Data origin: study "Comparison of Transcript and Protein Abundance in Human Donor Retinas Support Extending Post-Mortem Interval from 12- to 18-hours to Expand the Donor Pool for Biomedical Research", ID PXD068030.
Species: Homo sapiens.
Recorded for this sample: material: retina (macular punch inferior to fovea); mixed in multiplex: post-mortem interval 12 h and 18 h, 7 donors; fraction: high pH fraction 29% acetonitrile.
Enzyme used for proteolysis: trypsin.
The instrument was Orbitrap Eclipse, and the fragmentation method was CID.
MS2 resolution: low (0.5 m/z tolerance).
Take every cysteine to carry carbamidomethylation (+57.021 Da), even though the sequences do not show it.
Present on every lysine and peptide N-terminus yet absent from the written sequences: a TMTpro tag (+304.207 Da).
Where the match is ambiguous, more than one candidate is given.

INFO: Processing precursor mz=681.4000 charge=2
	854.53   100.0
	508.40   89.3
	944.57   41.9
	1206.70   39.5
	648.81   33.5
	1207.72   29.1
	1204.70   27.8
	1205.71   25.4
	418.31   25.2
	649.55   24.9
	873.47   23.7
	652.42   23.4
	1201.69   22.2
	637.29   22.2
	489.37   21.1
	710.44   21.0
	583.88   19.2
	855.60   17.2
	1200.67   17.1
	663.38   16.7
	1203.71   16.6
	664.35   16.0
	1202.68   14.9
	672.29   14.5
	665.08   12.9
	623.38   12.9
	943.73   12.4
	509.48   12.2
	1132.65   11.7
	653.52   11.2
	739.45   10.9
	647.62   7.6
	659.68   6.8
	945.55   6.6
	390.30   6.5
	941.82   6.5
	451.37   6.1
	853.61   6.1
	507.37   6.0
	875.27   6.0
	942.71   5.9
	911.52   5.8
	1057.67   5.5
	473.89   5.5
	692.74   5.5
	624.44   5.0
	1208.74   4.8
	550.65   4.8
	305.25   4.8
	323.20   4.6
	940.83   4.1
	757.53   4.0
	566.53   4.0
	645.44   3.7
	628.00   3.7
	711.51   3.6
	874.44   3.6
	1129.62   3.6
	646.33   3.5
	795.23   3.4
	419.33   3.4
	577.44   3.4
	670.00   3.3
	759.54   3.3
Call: LAYSN[Deamidated]GK
Conf.: 99%
Calculated monoisotopic mass: 1360.7848 Da
Precursor mass error: +0.5 ppm
Intensity explained: 48%
Bond coverage: 6 of 6
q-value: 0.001
Source protein: Exportin-1 (XPO1, O14980)
Protein positions: 306-312
Organism: Homo sapiens
Ions assigned:
y1 451.37
y2 508.40
y3 623.38
y4 710.44
y5 873.47
y6 944.57
b1 418.31
b2 489.37
b3 652.42
b4 739.45
b5 854.53
b6 911.52
a1 390.30
p-H2O²⁺ 672.29
b1 13C 419.33
y2 13C 509.48
b3 13C 653.52
b5 13C 855.60
y5 13C 874.44
y6 13C 945.55